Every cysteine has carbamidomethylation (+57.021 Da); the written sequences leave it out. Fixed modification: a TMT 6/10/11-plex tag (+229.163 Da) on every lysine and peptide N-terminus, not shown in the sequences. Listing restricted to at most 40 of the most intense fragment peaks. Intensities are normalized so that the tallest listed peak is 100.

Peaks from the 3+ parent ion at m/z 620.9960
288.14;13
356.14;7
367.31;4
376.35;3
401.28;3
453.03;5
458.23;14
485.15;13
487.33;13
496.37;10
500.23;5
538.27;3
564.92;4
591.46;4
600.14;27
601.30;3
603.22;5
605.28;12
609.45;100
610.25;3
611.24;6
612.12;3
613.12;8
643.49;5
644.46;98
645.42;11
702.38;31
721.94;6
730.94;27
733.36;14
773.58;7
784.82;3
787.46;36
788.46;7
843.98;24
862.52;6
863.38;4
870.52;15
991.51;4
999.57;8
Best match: IMGIPEEEQM[Oxidation]GLLR
ID confidence: 0.99
Mods: oxidation on M10
Chemical formula: C77[13C]4H138N19[15N]O25S2
Error: -1.4 ppm
Source protein: Myosin-9 (MYH9, P35579)
Location: 328-341
Order not fixed by the main ion series: I1-I4, P5-E6
Peak labels:
288.14 → y2+
401.28 → y3+
458.23 → y4+
605.28 → y5+
733.36 → y6+
367.31 → y6++
862.52 → y7+
991.51 → y8+
496.37 → y8++
609.45 → y10++
644.46 → b4+
870.52 → b6+
999.57 → b7+
500.23 → b7++
564.92 → b8++
702.38 → b10++
730.94 → b11++
787.46 → b12++
843.98 → b13++
487.33 → y8-H2O++
721.94 → b11-H2O++
645.42 → b4+ 13C
863.38 → y7+ 13C

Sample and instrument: The sample analysed here came from Homo sapiens. Sample conditions: fraction: 2. Digestion enzyme: trypsin. MS/MS on Orbitrap Fusion Lumos, fragmentation by CID. Fragment m/z values are accurate only to about 0.5.